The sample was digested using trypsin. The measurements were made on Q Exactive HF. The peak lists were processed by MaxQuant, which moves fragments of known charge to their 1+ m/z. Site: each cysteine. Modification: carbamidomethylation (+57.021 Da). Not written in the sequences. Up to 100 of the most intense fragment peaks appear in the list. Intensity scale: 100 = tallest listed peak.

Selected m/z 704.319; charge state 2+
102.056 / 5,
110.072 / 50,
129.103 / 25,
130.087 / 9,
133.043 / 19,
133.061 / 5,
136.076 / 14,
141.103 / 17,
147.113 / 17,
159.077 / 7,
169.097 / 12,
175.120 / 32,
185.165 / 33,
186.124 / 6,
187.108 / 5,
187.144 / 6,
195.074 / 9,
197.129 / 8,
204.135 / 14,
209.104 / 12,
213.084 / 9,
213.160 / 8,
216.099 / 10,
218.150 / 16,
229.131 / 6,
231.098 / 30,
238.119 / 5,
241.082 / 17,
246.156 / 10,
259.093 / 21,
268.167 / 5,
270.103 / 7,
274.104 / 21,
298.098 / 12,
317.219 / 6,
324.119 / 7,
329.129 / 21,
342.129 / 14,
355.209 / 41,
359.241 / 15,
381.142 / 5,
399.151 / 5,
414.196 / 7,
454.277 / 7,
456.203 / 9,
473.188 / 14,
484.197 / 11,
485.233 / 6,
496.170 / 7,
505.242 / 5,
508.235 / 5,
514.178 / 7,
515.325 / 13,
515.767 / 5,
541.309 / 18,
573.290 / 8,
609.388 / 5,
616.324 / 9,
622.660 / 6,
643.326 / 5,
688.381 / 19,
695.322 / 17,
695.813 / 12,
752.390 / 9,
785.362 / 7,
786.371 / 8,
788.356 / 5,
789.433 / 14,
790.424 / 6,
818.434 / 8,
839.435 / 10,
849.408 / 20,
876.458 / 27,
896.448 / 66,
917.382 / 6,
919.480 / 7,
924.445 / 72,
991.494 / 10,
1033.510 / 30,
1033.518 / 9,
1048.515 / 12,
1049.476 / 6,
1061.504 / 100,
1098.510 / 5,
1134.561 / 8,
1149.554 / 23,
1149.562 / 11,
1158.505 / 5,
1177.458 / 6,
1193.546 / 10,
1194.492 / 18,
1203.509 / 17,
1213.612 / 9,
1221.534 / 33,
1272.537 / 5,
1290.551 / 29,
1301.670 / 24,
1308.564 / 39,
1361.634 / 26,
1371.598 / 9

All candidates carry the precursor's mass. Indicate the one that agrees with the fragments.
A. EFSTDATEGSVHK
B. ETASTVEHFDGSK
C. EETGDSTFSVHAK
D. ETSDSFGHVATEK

C; EETGDSTFSVHAK. The b and y ions that match come to 1 for A, 2 for B, 12 for C and 2 for D.

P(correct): 90%
Matched peaks:
ion	m/z
imm. H	110.072
y3	355.209
a2	231.098
y8	876.458
y1-H2O	129.103
y11	1149.554
b2	259.093
int(TGD)	274.104
y6	688.381
y5	541.309
y1	147.113
b2-H2O	241.082
p-H2O^2	695.322
y2	218.150
y7	789.433
b3-H2O	342.129
y10	1048.515
p-NH3^2	695.813
y9	991.494
y1-NH3	130.087
b5-H2O	514.178
y4	454.277
b4-H2O	399.151
a1	102.056